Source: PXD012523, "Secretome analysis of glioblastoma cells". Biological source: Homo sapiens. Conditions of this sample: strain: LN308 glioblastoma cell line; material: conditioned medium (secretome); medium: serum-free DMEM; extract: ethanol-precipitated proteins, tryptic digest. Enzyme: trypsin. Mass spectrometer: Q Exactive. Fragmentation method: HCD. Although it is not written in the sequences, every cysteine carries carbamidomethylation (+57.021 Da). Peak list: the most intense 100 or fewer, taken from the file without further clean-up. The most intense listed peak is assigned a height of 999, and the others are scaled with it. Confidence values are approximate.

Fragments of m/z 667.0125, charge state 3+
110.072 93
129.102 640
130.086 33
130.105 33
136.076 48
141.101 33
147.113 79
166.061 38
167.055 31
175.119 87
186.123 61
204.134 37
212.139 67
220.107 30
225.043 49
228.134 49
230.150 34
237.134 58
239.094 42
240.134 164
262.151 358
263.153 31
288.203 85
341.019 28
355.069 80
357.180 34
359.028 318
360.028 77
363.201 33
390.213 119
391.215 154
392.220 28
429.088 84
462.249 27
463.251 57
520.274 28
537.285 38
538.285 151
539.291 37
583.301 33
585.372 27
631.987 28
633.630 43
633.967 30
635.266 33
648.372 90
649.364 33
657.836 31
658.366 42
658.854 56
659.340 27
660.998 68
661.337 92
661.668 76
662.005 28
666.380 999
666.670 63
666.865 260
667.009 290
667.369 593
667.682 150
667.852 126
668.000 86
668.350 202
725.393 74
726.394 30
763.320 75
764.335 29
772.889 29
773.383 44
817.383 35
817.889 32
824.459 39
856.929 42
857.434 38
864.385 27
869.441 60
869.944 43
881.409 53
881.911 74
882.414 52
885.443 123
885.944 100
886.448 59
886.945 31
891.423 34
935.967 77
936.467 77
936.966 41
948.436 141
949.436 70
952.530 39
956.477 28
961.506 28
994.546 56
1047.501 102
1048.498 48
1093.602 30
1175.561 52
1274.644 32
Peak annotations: 175.119 -> y1; 262.151 -> y2; 635.266 -> y5; 763.320 -> y6; 891.423 -> y7; 948.436 -> y8; 1047.501 -> y9; 1175.561 -> y10; 1274.644 -> y11; 772.889 -> y14^2; 856.929 -> y16^2; 885.443 -> y17^2; 935.967 -> y18^2; 230.150 -> b2; 228.134 -> b5^2; 725.393 -> b8; 363.201 -> b8^2; 824.459 -> b9; 952.530 -> b10; 869.441 -> b17^2; 212.139 -> b2-18; 660.998 -> parent-18^3; 661.337 -> parent-17^3; 667.009 -> parent^3; 240.134 -> internal PAA; 263.153 -> y2+i; 661.668 -> parent-17^3+i; 662.005 -> parent-17^3+2i; 726.394 -> b8+i; 857.434 -> y16^2+i; 869.944 -> b17^2+i; 885.944 -> y17^2+i; 886.448 -> y17^2+2i; 886.945 -> y17^2+3i; 936.467 -> y18^2+i; 936.966 -> y18^2+2i; 949.436 -> y8+i; 1048.498 -> y9+i
Hits: {"KTGPAAAQVQVGKQEEDSR": 0.99}
PTMs: none
From protein: Treacle protein (TCOF1, Q13428)
Protein's organism: Homo sapiens
Neutral mass: 1998.016 Da